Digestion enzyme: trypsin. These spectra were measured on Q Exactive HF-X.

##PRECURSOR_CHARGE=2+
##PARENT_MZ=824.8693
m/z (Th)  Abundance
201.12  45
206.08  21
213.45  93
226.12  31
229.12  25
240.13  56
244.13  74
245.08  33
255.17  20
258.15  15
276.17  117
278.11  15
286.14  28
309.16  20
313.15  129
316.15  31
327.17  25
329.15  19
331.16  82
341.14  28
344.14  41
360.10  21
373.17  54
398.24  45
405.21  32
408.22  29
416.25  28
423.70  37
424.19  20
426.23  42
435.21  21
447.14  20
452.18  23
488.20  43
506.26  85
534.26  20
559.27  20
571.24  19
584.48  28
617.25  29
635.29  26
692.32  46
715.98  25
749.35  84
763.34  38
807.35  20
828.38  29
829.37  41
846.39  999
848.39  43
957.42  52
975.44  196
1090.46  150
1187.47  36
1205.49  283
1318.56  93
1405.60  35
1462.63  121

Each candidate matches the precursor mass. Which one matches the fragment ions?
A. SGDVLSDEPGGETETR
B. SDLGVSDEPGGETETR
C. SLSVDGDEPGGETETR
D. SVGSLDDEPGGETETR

D, sequence SVGSLDDEPGGETETR. Matching the b and y ions to the spectrum gives 12 for A, 14 for B, 13 for C and 18 for D.

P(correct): 99%
Assignments: 226.12 b3-18, 229.12 internal LD, 244.13 b3, 276.17 y2, 313.15 b4-18, 316.15 internal SLD, 331.16 b4, 373.17 internal GSLD, 405.21 y3, 423.70 y8(2+), 426.23 b5-18, 506.26 y4, 559.27 b6, 635.29 y5, 692.32 y6, 749.35 y7, 828.38 y8-18, 829.37 y8-17, 846.39 y8, 957.42 b10, 975.44 y9, 1090.46 y10, 1187.47 y11-18, 1205.49 y11, 1318.56 y12, 1405.60 y13, 1462.63 y14